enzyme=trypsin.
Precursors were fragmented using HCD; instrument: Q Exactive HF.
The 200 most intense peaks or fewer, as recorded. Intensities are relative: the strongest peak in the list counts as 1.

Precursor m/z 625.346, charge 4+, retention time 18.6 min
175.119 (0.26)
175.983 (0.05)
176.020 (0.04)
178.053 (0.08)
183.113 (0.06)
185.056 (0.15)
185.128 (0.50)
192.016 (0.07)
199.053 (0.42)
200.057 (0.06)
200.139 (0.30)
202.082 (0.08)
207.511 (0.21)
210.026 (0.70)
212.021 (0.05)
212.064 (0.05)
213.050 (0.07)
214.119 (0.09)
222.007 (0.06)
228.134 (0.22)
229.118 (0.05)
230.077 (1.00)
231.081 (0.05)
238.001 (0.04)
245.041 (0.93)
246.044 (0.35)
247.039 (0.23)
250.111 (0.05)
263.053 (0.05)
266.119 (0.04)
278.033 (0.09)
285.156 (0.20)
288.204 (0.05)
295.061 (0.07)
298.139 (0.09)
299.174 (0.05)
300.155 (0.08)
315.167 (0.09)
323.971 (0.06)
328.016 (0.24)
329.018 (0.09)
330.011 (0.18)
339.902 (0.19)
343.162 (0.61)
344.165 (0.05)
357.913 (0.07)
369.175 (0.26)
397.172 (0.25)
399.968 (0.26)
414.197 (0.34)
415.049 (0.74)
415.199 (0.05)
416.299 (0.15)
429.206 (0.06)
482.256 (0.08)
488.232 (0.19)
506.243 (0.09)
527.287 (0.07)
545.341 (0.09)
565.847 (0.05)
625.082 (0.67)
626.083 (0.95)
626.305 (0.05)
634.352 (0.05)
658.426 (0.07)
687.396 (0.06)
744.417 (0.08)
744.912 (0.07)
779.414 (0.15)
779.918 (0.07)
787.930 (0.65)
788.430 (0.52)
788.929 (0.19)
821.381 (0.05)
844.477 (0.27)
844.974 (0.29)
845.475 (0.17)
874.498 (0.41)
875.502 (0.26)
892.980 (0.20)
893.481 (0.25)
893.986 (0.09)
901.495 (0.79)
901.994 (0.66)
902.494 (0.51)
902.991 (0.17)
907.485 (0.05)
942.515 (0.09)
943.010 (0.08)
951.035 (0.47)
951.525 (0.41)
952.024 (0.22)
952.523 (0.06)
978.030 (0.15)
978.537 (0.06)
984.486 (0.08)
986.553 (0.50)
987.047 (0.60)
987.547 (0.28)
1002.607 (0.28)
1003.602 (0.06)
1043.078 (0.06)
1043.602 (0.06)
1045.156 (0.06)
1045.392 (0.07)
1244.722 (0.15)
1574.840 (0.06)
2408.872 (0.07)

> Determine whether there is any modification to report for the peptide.
None to report.

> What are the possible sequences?
AIDNLAVNLSNENKKSEIEKLR
Chance of being right: 0.99
Runners-up: none

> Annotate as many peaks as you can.
230.077 -> int(DN); 901.495 -> y(15)²⁺; 901.994 -> y(15)²⁺ isotope; 787.930 -> y(13)²⁺; 343.162 -> int(IDN); 987.047 -> y(17)²⁺ isotope; 788.430 -> y(13)²⁺ isotope; 902.494 -> y(15)²⁺ 2nd isotope; 986.553 -> y(17)²⁺; 185.128 -> b(2); 951.035 -> y(16)²⁺; 874.498 -> y(7); 414.197 -> b(4); 200.139 -> y(3)-NH3²⁺; 844.974 -> y(14)²⁺ isotope; 987.547 -> y(17)²⁺ 2nd isotope; 1002.607 -> y(8); 844.477 -> y(14)²⁺; 875.502 -> y(7) isotope; 175.119 -> y(1); 397.172 -> b(4)-NH3; 893.481 -> y(15)-NH3²⁺ isotope; 228.134 -> int(NL); 892.980 -> y(15)-NH3²⁺; 285.156 -> int(AVN); 788.929 -> y(13)²⁺ 2nd isotope; 845.475 -> y(14)²⁺ 2nd isotope; 902.991 -> y(15)²⁺ 3rd isotope; 978.030 -> y(17)-NH3²⁺; 779.414 -> y(13)-NH3²⁺; 416.299 -> y(3); 1244.722 -> y(10); 942.515 -> y(16)-NH3²⁺; 315.167 -> int(NLS); 893.986 -> y(15)-NH3²⁺ 2nd isotope; 545.341 -> y(4); 214.119 -> int(VN); 300.155 -> b(3); 744.417 -> y(12)²⁺; 202.082 -> int(SN); 943.010 -> y(16)-NH3²⁺ isotope; 658.426 -> y(5); 527.287 -> b(5); 779.918 -> y(13)-NH3²⁺ isotope; 978.537 -> y(17)-NH3²⁺ isotope; 1574.840 -> y(13); 1003.602 -> y(8) isotope; 1043.078 -> y(18)²⁺; 687.396 -> y(11)²⁺; 907.485 -> b(9)-NH3; 231.081 -> int(DN) isotope; 415.199 -> b(4) isotope; 344.165 -> int(IDN) isotope; 229.118 -> int(ID); 634.352 -> y(16)³⁺; 299.174 -> int(NLA); 565.847 -> y(9)²⁺; 288.204 -> y(2)

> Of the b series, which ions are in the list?
b2, b3, b4 and b5.

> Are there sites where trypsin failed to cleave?
3 (after K14, K15 and K20).

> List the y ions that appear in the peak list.
y1, y2, y3, y4, y5, y7, y8, y9, y10, y11, y12, y13, y14, y15, y16, y17 and y18.

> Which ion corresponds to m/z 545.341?
Peak at m/z 545.341, assigned y(4): the last 4 residues (EKLR), charge 1+.